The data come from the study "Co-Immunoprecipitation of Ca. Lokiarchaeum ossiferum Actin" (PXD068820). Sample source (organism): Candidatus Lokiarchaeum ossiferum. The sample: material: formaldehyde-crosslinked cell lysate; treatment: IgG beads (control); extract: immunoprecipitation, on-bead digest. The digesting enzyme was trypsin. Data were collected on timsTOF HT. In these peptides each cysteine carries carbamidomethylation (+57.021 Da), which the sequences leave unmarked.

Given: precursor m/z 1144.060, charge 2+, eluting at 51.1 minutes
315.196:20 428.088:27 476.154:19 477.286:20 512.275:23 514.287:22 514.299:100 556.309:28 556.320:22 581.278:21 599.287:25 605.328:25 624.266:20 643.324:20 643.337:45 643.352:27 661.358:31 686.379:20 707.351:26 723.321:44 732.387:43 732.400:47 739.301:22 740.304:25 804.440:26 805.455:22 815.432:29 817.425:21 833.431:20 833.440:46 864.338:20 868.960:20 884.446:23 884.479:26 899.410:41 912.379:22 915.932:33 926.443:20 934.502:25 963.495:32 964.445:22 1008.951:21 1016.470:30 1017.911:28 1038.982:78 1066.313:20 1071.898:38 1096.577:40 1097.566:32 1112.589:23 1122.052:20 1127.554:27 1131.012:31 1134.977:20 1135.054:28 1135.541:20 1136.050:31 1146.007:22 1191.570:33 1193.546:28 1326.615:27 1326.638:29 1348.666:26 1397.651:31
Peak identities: 514.299 y4, 643.337 y5, 884.479 y7, 1096.577 y9, 1326.615 y11, 1397.651 y12, 964.445 y18(2+), 732.387 b7, 833.440 b8, 1191.570 b12, 815.432 b8-H2O, 1135.054 parent-H2O(2+), 1135.541 parent-NH3(2+), 1136.050 parent-NH3(2+)+i
Proposed peptide: VIFGSDITGADDPDLQEPELR, probability 0.90
Mods: none; Chemical formula: C99H155N25O37; Theoretical neutral mass: 2286.1016 Da; Cleavages seen: 9 of 20; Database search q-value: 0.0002; From protein: Peroxyureidoacrylate/ureidoacrylate amidohydrolase RutB (NEF87_000530, A0ABY6HL59); Neutral mass: 2286.105 Da; Residues whose order the peaks leave open: V1-F3, G4-I7, P13-D14, L15-Q16, P18-R21